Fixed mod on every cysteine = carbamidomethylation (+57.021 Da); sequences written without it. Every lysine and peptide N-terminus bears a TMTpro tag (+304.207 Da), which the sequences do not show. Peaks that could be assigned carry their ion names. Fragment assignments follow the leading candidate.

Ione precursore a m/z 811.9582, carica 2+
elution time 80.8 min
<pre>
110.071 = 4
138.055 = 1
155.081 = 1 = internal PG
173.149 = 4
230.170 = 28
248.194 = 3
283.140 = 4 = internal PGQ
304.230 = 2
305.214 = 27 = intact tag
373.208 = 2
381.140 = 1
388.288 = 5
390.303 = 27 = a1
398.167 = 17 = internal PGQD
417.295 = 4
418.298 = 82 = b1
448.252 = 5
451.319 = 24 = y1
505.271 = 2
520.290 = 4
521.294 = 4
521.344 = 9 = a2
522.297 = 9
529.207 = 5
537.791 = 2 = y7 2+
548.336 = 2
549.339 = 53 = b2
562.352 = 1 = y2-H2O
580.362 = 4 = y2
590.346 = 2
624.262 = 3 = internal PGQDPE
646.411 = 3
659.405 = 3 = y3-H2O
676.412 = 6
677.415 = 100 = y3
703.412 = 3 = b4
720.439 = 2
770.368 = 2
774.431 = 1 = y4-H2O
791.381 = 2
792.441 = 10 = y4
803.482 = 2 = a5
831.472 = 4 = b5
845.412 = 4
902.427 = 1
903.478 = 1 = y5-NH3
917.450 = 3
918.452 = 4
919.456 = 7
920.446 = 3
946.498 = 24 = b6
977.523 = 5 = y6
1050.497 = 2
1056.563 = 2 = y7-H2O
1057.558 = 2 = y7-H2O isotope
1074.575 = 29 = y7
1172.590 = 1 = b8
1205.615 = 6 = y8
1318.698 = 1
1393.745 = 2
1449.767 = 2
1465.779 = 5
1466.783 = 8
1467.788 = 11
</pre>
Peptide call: LMPGQDPEK
Probability: 0.99
Modifications: only the fixed ones
Molecular formula: C59[13C]14H121N13[15N]4O21S
Calculated monoisotopic mass: 1621.8995 Da
Mass error: +1.5 ppm
Backbone bonds with an ion: 8 of 8
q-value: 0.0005
Source protein: Peptidyl-prolyl cis-trans isomerase FKBP10 (FKBP10, Q96AY3)
Position in protein: 537-545
Organism: Homo sapiens
Neutral mass: 1621.902 Da

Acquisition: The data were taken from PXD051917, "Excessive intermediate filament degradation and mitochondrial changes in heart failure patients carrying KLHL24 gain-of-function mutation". In terms of species, the sample is from Homo sapiens. The digest was prepared with trypsin. Data were collected with HCD fragmentation on Orbitrap Exploris 480.